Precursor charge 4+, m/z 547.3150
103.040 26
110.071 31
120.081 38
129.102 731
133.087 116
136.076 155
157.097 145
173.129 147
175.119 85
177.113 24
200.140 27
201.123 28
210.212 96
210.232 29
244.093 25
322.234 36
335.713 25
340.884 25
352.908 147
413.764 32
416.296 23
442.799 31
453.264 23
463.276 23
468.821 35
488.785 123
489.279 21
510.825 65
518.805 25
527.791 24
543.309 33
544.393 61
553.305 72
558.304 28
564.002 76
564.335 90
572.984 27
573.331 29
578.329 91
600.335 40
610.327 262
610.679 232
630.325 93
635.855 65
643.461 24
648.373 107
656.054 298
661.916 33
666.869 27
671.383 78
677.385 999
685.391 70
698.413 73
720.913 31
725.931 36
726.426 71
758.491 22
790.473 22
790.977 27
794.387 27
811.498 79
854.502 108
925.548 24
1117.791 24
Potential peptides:
1. GVSILRDLINEAM(ox)DVKLKR, 99%
Chemical formula: C94H168N28O29S; Precursor mass error: +2.6 ppm; Share of listed intensity explained: 61%; Cleavages seen: 14 of 18; Organism: Homo sapiens; Observed mass: 2185.231 Da; Stretches of unproven order: G1-V2, R6-L8, L17-K18
Assignments: {"y17 3+": 677.385, "a2": 129.102, "y10 2+": 610.327, "y15 3+": 610.679, "SI-CO internal": 173.129, "b2": 157.097, "y8 2+": 488.785, "b8": 854.502, "y16 3+": 648.373, "y10-CH4SO 2+": 578.329, "y1": 175.119, "b18 3+": 671.383, "y9 2+": 553.305, "y4": 544.393, "y5 2+": 322.234, "SI internal": 201.123, "y11 2+": 666.869, "y14 3+": 572.984, "y3-NH3 2+": 200.140, "NE internal": 244.093, "y5": 643.461, "y7 2+": 453.264, "y3": 416.296, "y6": 758.491}

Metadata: Derived from Homo sapiens. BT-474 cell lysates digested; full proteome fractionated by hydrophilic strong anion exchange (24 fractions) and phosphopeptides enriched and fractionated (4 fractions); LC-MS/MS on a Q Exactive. Sample conditions: material: cultured breast cancer cells. Digestion was done with trypsin. Fragmentation = HCD.